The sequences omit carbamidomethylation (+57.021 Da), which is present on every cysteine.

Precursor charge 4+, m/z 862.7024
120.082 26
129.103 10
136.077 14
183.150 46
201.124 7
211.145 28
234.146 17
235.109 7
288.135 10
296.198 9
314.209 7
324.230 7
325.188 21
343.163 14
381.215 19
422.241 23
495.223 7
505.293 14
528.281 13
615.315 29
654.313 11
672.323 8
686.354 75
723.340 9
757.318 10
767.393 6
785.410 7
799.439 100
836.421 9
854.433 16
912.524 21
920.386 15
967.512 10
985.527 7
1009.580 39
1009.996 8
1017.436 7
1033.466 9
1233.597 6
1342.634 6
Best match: LGGDESLLSLLYDFLDHEPPLNPLLASFFSK
Assignment confidence: strong
Calculated monoisotopic mass: 3446.7650 Da
Precursor mass error: +4.5 ppm
Bonds covered: 12 of 30
Species: Homo sapiens
Neutral mass: 3446.780 Da
Fragment matches: 799.439 is y(7), 686.354 is y(6), 183.150 is internal-PL-CO, 1009.580 is y(9), 615.315 is y(5), 211.145 is internal-PL, 120.082 is imm(F), 422.241 is internal-PPLN, 912.524 is y(8), 325.188 is internal-PLN, 381.215 is y(3), 234.146 is y(2), 854.433 is b(9)-H2O, 136.077 is imm(Y), 343.163 is b(4), 505.293 is y(9)^2, 528.281 is y(4), 654.313 is b(7)-H2O, 129.103 is y(1)-H2O, 967.512 is b(10)-H2O, 296.198 is internal-SLL-H2O, 672.323 is b(7), 235.109 is internal-SF, 314.209 is internal-SLL, 785.410 is b(8), 324.230 is internal-PLL, 495.223 is internal-LDHE, 985.527 is b(10), 201.124 is internal-SL, 767.393 is b(8)-H2O

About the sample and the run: Species of origin: Homo sapiens. Proteins were digested with trypsin. Fragmentation was done with HCD.